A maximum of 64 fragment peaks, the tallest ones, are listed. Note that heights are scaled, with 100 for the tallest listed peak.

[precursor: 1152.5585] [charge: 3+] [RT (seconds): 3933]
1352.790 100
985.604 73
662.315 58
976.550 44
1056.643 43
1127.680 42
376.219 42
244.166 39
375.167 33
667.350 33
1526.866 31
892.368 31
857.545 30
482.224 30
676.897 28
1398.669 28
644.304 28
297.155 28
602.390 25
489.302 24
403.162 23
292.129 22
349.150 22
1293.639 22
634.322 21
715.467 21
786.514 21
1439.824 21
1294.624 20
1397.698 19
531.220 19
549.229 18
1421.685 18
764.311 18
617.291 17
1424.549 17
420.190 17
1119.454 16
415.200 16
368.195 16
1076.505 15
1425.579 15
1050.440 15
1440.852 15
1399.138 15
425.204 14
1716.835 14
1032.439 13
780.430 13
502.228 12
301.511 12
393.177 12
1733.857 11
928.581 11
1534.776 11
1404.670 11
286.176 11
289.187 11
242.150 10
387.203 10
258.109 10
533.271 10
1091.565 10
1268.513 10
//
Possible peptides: {"EAGYQLPPGYSMMQGTSMSSPQAAGAAALLLSAAK": "very high"}
Modified residues: none | Monoisotopic mass: 3454.6571 Da | Explained intensity: 60% | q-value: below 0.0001 | Precursor neutral mass: 3454.654 Da | Residues the ladder does not order: E1-G3, Y4-Q5, P7-Y10, S11-M18, P21-Q22, A33-K35
Marked peaks: {"242.15": "int(QL)", "258.11": "b(3)", "289.19": "y(3)", "292.13": "int(YQ)", "297.16": "int(PQA)", "349.15": "int(GYQ)", "368.20": "int(PQAA)", "376.22": "y(4)", "403.16": "b(4)-H2O", "415.20": "int(PPGY)", "420.19": "int(AGYQ)", "489.30": "y(5)", "502.23": "int(PPGYS)", "531.22": "b(5)-H2O", "549.23": "b(5)", "602.39": "y(6)", "634.32": "a(6)", "644.30": "b(6)-H2O", "662.32": "b(6)", "676.90": "y(15)++", "715.47": "y(7)", "786.51": "y(8)", "857.55": "y(9)", "928.58": "y(10)", "985.60": "y(11)", "1056.64": "y(12)", "1076.51": "b(10)", "1127.68": "y(13)", "1352.79": "y(15)", "1397.70": "y(29)++", "1439.82": "y(16)", "1526.87": "y(17)"}

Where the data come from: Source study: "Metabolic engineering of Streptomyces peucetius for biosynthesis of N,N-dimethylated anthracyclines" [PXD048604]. Source species: Streptomyces peucetius subsp. caesius. Protease used: trypsin. Instrument and fragmentation method: Q Exactive HF, HCD.